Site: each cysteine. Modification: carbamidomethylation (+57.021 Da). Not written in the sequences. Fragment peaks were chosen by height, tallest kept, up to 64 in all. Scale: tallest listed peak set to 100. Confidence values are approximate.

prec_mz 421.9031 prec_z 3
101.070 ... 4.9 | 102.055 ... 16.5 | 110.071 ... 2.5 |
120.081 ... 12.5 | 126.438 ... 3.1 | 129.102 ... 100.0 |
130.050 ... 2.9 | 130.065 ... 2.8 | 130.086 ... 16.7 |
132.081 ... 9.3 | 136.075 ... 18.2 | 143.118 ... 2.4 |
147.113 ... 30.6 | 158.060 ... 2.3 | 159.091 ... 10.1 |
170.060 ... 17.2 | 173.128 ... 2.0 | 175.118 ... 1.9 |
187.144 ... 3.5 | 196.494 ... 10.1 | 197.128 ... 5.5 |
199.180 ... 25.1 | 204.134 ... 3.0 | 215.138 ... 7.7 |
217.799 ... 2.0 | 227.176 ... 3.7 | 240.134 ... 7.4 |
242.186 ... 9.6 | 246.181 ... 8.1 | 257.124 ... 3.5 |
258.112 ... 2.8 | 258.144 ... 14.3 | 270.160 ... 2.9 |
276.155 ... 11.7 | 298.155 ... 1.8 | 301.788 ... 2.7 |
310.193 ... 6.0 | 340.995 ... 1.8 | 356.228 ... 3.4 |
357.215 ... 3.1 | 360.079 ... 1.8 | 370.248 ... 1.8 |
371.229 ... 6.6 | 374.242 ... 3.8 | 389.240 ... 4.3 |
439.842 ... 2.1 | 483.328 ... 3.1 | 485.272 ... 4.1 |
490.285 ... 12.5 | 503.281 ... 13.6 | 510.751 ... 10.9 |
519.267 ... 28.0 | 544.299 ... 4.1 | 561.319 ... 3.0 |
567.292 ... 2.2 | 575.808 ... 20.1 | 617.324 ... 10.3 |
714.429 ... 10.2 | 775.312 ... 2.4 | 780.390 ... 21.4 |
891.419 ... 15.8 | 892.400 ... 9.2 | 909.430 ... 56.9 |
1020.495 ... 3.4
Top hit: LLKEYNEQVK
Est. probability: 0.99
Mods: none
Bonds covered: 9 of 9
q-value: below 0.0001
Protein: methionine--tRNA ligase (SMACR_05195, A0A8S8ZUZ7)
Protein positions: 471-480
Neutral mass: 1262.687 Da
Residues the ladder does not order: none
Assigned peaks: 101.070 -> imm Q | 102.055 -> imm E | 129.102 -> y(1)-H2O | 130.086 -> y(1)-NH3 | 136.075 -> imm Y | 147.113 -> y(1) | 199.180 -> a(2) | 227.176 -> b(2) | 240.134 -> internal-KE-H2O | 242.186 -> internal-LK | 246.181 -> y(2) | 258.144 -> internal-KE | 356.228 -> y(3)-H2O | 357.215 -> y(3)-NH3 | 371.229 -> internal-LKE | 374.242 -> y(3) | 485.272 -> y(4)-H2O | 503.281 -> y(4) | 510.751 -> y(8)-NH3^2+ | 519.267 -> y(8)^2+ | 567.292 -> y(9)-NH3^2+ | 575.808 -> y(9)^2+ | 617.324 -> y(5) | 780.390 -> y(6) | 891.419 -> y(7)-H2O | 892.400 -> y(7)-NH3 | 909.430 -> y(7) | 1020.495 -> y(8)-NH3

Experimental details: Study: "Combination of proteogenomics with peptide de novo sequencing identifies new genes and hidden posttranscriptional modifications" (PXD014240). Source species: Sordaria macrospora. Conditions of this sample: strain: R19027 (wild type); genotype: wild type; genome: PRJNA391581; material: mycelium; time: 7 days; medium: BMM liquid medium; method: trypsin digestion, pH 8. Digestion of the proteins employed trypsin.